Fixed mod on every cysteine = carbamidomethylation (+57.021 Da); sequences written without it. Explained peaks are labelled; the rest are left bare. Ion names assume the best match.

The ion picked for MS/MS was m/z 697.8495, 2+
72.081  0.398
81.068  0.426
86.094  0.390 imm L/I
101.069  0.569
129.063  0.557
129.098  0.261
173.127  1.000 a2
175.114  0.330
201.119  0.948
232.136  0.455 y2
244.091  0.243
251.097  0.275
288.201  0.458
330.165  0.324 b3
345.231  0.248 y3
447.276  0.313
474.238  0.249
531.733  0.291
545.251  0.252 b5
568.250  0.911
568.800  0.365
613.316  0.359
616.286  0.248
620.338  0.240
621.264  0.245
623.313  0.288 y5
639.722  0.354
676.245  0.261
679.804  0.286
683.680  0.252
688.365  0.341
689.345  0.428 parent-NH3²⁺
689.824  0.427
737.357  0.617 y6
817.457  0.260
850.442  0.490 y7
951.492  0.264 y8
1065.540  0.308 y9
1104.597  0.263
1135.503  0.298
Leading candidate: SLENTLNYDLGR
Match confidence: 0.99
Molecular formula: C59H95N17O22
Theoretical neutral mass: 1393.6838 Da
Precursor mass error: +0.5 ppm
Explained intensity: 33%
Source protein: Beta'-coat protein (L484_019430, W9S4T4)
Protein positions: 316-327
Termini: one end was not made by the enzyme

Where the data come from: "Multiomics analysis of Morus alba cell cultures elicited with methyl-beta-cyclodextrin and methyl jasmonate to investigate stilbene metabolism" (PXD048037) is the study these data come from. Organism: Morus alba. The sample: material: suspension culture cells; extract: total protein, phenol extraction, tryptic digest. Digestion of the proteins employed trypsin. Run on 6550 iFunnel Q-TOF LC/MS, fragmented with CID.